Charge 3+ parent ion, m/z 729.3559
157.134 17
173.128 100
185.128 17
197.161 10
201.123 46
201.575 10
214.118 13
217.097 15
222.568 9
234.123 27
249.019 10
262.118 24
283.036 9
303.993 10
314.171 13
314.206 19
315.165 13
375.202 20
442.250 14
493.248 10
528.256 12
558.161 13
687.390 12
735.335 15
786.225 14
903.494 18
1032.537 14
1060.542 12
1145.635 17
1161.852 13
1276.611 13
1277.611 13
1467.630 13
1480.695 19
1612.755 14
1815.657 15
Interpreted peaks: 173.128 a(2), 201.123 b(2), 315.165 b(3), 375.202 NFI internal, 528.256 YNHI internal, 1060.542 y(9), 1276.611 y(11), 1277.611 y(11) iso1, 1480.695 y(13)
Sequence: TVNFIMGFTDSDAYNHILK - 0.90
Chemical formula: C99H148N24O30S
Calculated mass: 2185.0514 Da
Precursor mass error: -2.5 ppm
Share of listed intensity explained: 39%
Protein match: Uncharacterized LOC115577661 (LOC115577661, A0A671USF7)
Position in protein: 44-62
Precursor neutral mass: 2185.046 Da
Stretches of unproven order: T1-V2, F4-M6, G7-F8, T9-D10, S11-K19

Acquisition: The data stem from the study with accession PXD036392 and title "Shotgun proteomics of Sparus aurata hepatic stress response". Species of origin: Sparus aurata. Recorded for this sample: material: liver; trial: net handling; time: 45 days. Peptides were generated by digestion with trypsin. Measurements were performed with Q Exactive as the instrument.